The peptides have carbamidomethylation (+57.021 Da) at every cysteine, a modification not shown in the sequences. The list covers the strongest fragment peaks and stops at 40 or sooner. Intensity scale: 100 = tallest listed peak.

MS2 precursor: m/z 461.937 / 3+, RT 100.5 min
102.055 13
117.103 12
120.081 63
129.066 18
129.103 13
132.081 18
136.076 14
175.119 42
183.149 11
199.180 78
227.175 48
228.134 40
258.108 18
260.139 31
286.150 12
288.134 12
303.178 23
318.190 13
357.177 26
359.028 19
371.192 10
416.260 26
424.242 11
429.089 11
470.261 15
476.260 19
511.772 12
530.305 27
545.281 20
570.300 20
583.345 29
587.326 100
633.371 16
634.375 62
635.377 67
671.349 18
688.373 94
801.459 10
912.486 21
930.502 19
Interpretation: LIVQELTGNLQR
Confidence: high
Modifications: none
Molecular formula: C60H106N18O19
Intensity explained: 62%
Bonds covered: 10 of 11
Species: Mus musculus
Order not shown by the fragments: V3-Q4
Peak annotations:
102.055,imm E
175.119,y(1)
199.180,a(2)
227.175,b(2)
228.134,internal-VQ
258.108,internal-QE
286.150,y(2)-NH3
303.178,y(2)
357.177,internal-VQE
371.192,internal-QEL
416.260,y(3)
424.242,y(11)+++
470.261,internal-IVQE
530.305,y(4)
570.300,y(5)-NH3
583.345,b(5)
587.326,y(5)
671.349,y(6)-NH3
688.373,y(6)
801.459,y(7)
912.486,y(8)-H2O
930.502,y(8)

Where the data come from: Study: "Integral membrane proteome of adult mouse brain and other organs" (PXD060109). Organism(s): Mus musculus. Sample details: genotype: wild type; material: intestine; extract: integral membrane fraction (carbonate-extracted); time: adult. Protease used: trypsin.